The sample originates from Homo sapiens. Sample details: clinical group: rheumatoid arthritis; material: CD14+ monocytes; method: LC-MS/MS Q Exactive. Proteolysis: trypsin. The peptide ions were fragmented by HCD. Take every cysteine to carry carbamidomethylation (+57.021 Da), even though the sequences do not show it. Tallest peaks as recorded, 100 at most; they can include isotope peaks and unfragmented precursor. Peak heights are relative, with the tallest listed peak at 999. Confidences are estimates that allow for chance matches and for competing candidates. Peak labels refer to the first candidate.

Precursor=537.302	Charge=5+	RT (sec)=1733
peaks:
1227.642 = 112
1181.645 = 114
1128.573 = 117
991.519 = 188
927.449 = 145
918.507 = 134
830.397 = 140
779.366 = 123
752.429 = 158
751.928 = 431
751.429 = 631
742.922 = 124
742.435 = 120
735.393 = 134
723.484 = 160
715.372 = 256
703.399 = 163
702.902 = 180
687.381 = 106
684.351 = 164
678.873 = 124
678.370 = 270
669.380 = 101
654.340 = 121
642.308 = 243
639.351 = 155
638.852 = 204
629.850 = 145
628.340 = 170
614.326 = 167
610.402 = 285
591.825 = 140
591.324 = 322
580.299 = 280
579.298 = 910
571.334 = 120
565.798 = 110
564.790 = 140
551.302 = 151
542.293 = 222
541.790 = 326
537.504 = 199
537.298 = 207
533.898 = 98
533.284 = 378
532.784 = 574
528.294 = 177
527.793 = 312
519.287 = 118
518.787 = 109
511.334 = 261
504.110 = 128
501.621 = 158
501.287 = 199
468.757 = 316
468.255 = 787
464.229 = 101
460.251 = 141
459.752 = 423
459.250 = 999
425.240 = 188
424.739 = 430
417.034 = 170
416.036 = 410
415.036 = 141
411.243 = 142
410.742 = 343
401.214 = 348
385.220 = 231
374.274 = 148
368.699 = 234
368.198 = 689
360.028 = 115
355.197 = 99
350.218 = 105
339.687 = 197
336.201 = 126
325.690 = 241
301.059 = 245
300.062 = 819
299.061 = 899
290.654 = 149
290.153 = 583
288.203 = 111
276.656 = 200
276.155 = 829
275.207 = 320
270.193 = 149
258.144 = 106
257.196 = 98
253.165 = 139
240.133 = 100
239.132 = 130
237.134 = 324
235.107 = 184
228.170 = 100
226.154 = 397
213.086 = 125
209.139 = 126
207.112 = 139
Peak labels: 275.207 is y2, 374.274 is y3, 511.334 is y4, 610.402 is y5, 723.484 is y6, 638.852 is y11^2, 702.902 is y12^2, 751.429 is y13^2, 501.287 is y13^3, 270.193 is b2, 385.220 is b3, 579.298 is b5, 290.153 is b5^2, 678.370 is b6, 339.687 is b6^2, 735.393 is b7, 368.198 is b7^2, 424.739 is b8^2, 468.255 is b9^2, 541.790 is b10^2, 1181.645 is b11, 591.324 is b11^2, 257.196 is y2-H2O, 629.850 is y11-H2O^2, 253.165 is b2-NH3, 459.250 is b9-H2O^2, 532.784 is b10-H2O^2, 551.302 is a5, 533.898 is precursor-NH3^5, 537.298 is precursor^5, 207.112 is int. SF-CO, 209.139 is int. HV-CO, 226.154 is int. PK, 228.170 is int. VK, 235.107 is int. SF, 237.134 is int. HV, 240.133 is int. KE-H2O, 258.144 is int. KE, 336.201 is int. VHV, 350.218 is int. HLV, 355.197 is int. PKE, 642.308 is int. PKETGE, 290.654 is b5^2 isotope, 368.699 is b7^2 isotope, 425.240 is b8^2 isotope, 459.752 is b9-H2O^2 isotope, 460.251 is b9-H2O^2 2nd isotope, 468.757 is b9^2 isotope, 501.621 is y13^3 isotope, 533.284 is b10-H2O^2 isotope, 537.504 is precursor^5 isotope, 542.293 is b10^2 isotope, 580.299 is b5 isotope, 591.825 is b11^2 isotope, 639.351 is y11^2 isotope, 703.399 is y12^2 isotope, 751.928 is y13^2 isotope, 752.429 is y13^2 2nd isotope
Possible sequences:
  LRN[Deamidated]GHVGISFVPKETGEHLVHVKK | 99%
Elemental formula: C121H196N36O33
Share of listed intensity explained: 64%
Source protein: Filamin-A (FLNA, P21333)
Position in protein: 2002-2025
Measured neutral mass: 2681.474 Da
Stretches of unproven order: L1-R2, G4-H5, E14-H18